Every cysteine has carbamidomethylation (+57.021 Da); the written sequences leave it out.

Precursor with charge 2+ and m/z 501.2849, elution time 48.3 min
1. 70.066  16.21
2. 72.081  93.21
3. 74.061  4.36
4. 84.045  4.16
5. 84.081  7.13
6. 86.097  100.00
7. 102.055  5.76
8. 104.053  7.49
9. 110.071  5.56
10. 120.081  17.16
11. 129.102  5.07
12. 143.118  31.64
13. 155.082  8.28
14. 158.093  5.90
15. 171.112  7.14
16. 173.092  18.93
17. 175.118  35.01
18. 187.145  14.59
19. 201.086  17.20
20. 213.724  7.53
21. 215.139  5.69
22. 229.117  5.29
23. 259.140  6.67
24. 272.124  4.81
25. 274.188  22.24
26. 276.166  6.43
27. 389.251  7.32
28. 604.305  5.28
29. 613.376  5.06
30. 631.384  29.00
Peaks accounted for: [(175.12, "y1"), (276.17, "y2"), (389.25, "y3"), (201.09, "b2"), (272.12, "b3"), (158.09, "y1-NH3"), (259.14, "y2-NH3"), (102.06, "a1"), (173.09, "a2"), (143.12, "int AV-CO"), (171.11, "int AV"), (187.15, "int IT-CO"), (215.14, "int IT"), (229.12, "int VE"), (72.08, "V immonium"), (74.06, "T immonium"), (84.05, "E-H2O immonium"), (86.10, "L/I immonium")]
Peptide call: EAAVEIITR
Match confidence: very strong
Could also be: none
Modifications: none
Elemental formula: C43H76N12O15
Calculated mass: 1000.5553 Da
Precursor error: -0.1 ppm
Explained intensity: 73%
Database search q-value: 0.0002
Precursor neutral mass: 1000.555 Da
Order not shown by the fragments: E1-A2, V4-I6

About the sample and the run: The sample analysed here came from Microbacterium sp. LEw-1055. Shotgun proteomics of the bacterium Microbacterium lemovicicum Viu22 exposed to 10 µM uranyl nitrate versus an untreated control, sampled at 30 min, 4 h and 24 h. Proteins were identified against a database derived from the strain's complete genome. Proteolytic enzyme: trypsin. Spectra were acquired on Q Exactive HF.